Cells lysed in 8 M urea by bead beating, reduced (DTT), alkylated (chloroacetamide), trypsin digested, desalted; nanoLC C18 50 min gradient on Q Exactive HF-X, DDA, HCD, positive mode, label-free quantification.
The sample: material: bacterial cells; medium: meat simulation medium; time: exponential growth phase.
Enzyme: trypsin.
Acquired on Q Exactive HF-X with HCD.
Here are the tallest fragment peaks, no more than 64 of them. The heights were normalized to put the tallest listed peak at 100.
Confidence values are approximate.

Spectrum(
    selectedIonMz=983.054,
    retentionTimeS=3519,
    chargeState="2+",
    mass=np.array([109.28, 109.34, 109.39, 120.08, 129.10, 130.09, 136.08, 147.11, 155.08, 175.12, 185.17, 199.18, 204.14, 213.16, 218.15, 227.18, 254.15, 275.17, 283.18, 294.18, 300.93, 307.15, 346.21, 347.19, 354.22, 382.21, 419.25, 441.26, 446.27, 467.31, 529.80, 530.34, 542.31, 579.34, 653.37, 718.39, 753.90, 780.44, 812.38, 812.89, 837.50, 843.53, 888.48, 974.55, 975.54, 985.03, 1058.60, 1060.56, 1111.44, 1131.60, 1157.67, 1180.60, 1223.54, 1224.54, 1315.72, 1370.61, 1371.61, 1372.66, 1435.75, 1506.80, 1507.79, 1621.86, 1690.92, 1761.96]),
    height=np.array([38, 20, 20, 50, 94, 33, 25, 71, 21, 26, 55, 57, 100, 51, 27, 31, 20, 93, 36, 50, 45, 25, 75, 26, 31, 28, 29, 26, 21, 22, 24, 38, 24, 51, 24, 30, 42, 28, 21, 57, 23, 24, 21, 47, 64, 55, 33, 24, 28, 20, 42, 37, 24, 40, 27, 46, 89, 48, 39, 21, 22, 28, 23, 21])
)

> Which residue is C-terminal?
Lysine, symbol K.

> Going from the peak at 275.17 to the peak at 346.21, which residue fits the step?
The gap equals 71.04 and corresponds to alanine (A), which has a residue mass of 71.04.

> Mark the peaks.
147.11 (y1), 204.14 (y2), 275.17 (y3), 346.21 (y4), 530.34 (y6), 419.25 (b3), 888.48 (b7), 1058.60 (b9), 529.80 (b9^2+), 1157.67 (b10), 579.34 (b10^2+), 1435.75 (b12), 718.39 (b12^2+), 1506.80 (b13), 753.90 (b13^2+), 1690.92 (b15), 1761.96 (b16), 129.10 (y1-H2O), 130.09 (y1-NH3), 136.08 (imm(Y))

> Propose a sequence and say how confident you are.
RVYPMQIGLVYDALAAGK
Confidence: 90%

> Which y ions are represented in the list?
y1, y2, y3, y4 and y6.